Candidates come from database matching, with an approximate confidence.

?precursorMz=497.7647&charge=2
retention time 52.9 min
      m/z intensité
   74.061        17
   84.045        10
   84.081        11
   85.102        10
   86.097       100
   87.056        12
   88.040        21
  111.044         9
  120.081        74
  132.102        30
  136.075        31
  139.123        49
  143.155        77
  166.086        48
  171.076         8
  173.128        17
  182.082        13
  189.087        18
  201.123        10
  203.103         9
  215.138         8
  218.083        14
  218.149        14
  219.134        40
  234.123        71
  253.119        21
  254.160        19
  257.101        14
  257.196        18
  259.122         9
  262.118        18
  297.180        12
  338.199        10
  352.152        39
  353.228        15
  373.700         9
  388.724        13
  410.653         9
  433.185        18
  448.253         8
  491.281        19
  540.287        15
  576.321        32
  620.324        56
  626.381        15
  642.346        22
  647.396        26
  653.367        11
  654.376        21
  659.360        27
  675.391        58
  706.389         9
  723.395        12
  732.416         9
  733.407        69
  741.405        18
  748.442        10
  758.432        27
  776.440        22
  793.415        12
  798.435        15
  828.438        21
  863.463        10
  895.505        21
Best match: NFIESSVAK, secure, 98%
Molecular formula: C44H71N11O15
Theoretical neutral mass: 993.5131 Da
Backbone bonds with an ion: 4 of 8
Protein's organism: Homo sapiens
Order taken from the database: N1-F2, S5-V7, A8-K9
Peak assignments: 86.097 [immonium L/I]; 120.081 [immonium F]; 234.123 [a(2)]; 733.407 [y(7)]; 620.324 [y(6)]; 491.281 [y(5)]; 262.118 [b(2)]; 218.149 [y(2)]; 87.056 [a(1)]; 84.081 [immonium K-NH3]; 84.045 [immonium E-H2O]; 201.123 [y(2)-NH3]
Probably co-isolated: VPRPPQTSL/2 at m/z 497.79, with 132.102 [y(1)]; 219.134 [y(2)]; 353.228 [b(3)]; 642.346 [y(6)]; 675.391 [b(6)]; 776.440 [b(7)]

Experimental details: The sample derives from Homo sapiens. Conditions of this sample: extract: MHC class I immunoprecipitated peptides. No protease was used to prepare these peptides. Acquisition instrument: orbitrap.